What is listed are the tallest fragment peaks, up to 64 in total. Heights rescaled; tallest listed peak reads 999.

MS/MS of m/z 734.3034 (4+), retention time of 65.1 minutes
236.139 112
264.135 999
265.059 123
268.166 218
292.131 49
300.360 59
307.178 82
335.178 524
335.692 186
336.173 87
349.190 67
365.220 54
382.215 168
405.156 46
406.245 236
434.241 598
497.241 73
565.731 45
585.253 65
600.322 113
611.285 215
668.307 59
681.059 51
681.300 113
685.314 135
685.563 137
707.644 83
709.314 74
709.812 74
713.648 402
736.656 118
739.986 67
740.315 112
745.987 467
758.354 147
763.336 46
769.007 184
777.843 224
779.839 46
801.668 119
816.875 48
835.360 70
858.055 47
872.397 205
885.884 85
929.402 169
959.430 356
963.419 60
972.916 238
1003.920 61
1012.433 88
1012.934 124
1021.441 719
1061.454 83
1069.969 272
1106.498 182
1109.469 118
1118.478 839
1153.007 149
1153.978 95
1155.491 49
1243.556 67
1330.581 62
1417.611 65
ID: S(ph)PPAVPS(ph)PPSSTDHSSHFSNFNDNSR(+6)
Assignment confidence: 0.99
Not ruled out: -
Mods: phosphorylation on S1, phosphorylation on S7 and a heavy SILAC label on R26; Calculated monoisotopic mass: 2933.1750 Da; Precursor mass error: +3.2 ppm; Matched intensity: 60%; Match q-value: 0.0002; Species: Homo sapiens; Stretches of unproven order: S1-P2, P3-V5, P6-S7, N24-R26
Ions assigned: 264.135 -> b3-H3PO4, 265.059 -> b2, 268.166 -> int. PAV, 365.220 -> int. PPAV, 382.215 -> y3, 434.241 -> b5-H3PO4, 497.241 -> y4, 585.253 -> int. PPSSTD, 611.285 -> y5, 681.300 -> y18^3, 709.314 -> y12^2, 709.812 -> p-H3PO4^4, 713.648 -> y19^3, 758.354 -> y6, 777.843 -> y13^2, 801.668 -> y21^3, 835.360 -> y14^2, 872.397 -> y7, 885.884 -> y15^2, 929.402 -> y16^2, 959.430 -> y8, 972.916 -> y17^2, 1012.433 -> y18-H2O^2, 1012.934 -> y18-NH3^2, 1021.441 -> y18^2, 1061.454 -> y19-NH3^2, 1069.969 -> y19^2, 1106.498 -> y9, 1153.007 -> y21-H3PO4^2, 1243.556 -> y10, 1330.581 -> y11, 1417.611 -> y12

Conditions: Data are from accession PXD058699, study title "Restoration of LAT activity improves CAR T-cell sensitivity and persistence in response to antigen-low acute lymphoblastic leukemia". Sample: Homo sapiens. The sample: strain: Jurkat (CD22BBz CAR clone) co-incubated with NALM6; material: cells; time: 15 min co-incubation; extract: phosphopeptides (TiO2 and Fe-NTA enrichment); fraction: high pH fraction 11. Proteolysis was carried out with trypsin. Instrument and fragmentation method: Q Exactive HF-X, HCD.